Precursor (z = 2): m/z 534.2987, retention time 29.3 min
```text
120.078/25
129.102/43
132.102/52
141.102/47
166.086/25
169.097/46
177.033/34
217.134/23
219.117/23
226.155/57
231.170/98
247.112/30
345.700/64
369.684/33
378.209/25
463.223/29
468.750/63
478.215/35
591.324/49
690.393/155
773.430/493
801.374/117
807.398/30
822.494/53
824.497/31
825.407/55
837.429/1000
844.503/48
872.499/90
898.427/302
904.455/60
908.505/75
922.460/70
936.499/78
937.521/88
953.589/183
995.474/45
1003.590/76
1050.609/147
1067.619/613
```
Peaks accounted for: 132.102 -> y1 +L | 231.170 -> y2 +V | 378.209 -> y3 +M(+15.99) | 226.155 -> b2 +KP | 591.324 -> b5 +HEV | 690.393 -> b6 +V | 345.700 -> b6^2 | 837.429 -> b7 +M(+15.99) | 936.499 -> b8 +V | 468.750 -> b8^2 | 773.430 -> b7-CH4SO | 872.499 -> b8-CH4SO | 908.505 -> a8
Leading candidate: KPHEVVM(+15.99)VL
ID confidence: 0.99
Calculated mass: 1066.5845 Da
Bond coverage: 5 of 8
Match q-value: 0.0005
From protein: Conserved oligomeric Golgi complex subunit 7 (COG7, P83436)
Residues: 274-282
Measured neutral mass: 1066.583 Da
Order not shown by the fragments: K1-P2, H3-V5

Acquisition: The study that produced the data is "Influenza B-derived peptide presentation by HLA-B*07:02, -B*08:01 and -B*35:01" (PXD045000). This one is from Homo sapiens. Cryomilled cell lysis, HLA-I immunoaffinity purification with W6/32, acid elution, RP-HPLC fractionation pooled into 9 pools, iRT peptides spiked; DDA LC-MS/MS on Q Exactive Plus. These are peptides measured without any protease digest.